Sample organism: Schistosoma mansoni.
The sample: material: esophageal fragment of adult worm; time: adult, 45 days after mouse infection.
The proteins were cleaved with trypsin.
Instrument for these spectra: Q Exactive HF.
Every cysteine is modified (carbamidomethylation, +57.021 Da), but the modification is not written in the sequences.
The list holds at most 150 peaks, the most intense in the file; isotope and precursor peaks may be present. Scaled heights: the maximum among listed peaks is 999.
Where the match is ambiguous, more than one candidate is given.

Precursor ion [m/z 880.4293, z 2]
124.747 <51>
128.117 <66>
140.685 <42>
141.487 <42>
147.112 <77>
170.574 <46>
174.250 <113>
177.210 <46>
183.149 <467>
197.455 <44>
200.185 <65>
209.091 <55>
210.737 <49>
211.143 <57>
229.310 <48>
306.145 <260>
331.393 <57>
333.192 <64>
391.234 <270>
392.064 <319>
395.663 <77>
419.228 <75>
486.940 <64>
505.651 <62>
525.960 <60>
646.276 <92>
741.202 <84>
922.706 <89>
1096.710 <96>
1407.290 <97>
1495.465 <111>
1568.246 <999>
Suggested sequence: [Gln->pyro-Glu]-QPPLLENSSDYTVWK
Probability correct: 0.90
Also possible: -
Mods: cyclisation to pyroglutamate on the N-terminus; Chemical formula: C81H118N18O26; Calculated monoisotopic mass: 1758.8465 Da; Mass error: -1.4 ppm; Cleavages seen: 5 of 14; Residues the ladder does not order: Q1-P2, L5-V13
Peak annotations:
* 147.112 = y1
* 333.192 = y2
* 209.091 = b2
* 306.145 = b3
* 419.228 = b4
* 391.234 = a4